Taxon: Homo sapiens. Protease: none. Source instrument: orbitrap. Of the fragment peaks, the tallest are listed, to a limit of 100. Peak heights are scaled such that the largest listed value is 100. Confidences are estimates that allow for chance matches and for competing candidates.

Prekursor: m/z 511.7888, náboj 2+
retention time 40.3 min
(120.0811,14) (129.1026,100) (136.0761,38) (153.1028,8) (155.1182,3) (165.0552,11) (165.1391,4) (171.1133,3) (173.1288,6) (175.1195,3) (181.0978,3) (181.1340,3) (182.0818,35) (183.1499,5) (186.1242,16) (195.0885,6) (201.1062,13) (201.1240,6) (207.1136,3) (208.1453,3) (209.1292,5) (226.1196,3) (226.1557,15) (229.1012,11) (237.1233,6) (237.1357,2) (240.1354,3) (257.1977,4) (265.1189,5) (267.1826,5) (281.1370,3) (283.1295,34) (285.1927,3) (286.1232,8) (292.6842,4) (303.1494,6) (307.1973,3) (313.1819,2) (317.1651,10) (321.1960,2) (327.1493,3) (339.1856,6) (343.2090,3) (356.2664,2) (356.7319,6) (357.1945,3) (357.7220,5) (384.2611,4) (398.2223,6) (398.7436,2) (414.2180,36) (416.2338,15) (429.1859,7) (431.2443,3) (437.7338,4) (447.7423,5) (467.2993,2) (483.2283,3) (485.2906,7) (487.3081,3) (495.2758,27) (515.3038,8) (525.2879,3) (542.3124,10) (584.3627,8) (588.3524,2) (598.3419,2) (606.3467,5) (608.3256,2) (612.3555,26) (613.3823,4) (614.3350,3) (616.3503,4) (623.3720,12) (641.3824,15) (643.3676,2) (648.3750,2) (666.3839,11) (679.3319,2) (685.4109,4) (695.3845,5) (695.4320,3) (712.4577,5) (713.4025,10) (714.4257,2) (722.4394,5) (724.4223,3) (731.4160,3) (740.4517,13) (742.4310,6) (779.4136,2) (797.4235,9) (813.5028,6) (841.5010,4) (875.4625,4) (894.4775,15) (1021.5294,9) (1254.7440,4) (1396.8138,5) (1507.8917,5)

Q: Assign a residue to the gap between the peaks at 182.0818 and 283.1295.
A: The peaks are 101.0477 apart, matching threonine (T) with residue mass 101.0477.

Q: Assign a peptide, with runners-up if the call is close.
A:
* KPMGKVVTY, very strong

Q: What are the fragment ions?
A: [(182.0818, "y1"), (283.1295, "y2"), (666.3839, "y6"), (797.4235, "y7"), (894.4775, "y8"), (447.7423, "y8++"), (226.1557, "b2"), (357.1945, "b3"), (414.2180, "b4"), (542.3124, "b5"), (641.3824, "b6"), (321.1960, "b6++"), (740.4517, "b7"), (841.5010, "b8"), (265.1189, "y2-H2O"), (648.3750, "y6-H2O"), (779.4136, "y7-H2O"), (208.1453, "b2-H2O"), (209.1292, "b2-NH3"), (339.1856, "b3-H2O"), (525.2879, "b5-NH3"), (623.3720, "b6-H2O"), (722.4394, "b7-H2O"), (613.3823, "a6"), (712.4577, "a7"), (813.5028, "a8"), (285.1927, "GKV internal"), (286.1232, "PMG internal"), (317.1651, "MGK internal"), (384.2611, "GKVV internal"), (416.2338, "MGKV internal"), (612.3555, "PMGKVV internal"), (136.0761, "imm(Y)")]

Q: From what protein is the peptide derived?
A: Synaptic vesicle membrane protein VAT-1 homolog (VAT1, Q99536), residues 277 to 285.

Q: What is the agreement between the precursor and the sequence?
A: The theoretical m/z is 511.7888, which gives an error of 0.0 ppm.

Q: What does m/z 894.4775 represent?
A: m/z 894.4775 is labelled y8, which refers to the last 8 residues (PMGKVVTY), charge 1+.

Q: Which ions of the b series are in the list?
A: b2, b3, b4, b5, b6, b7 and b8.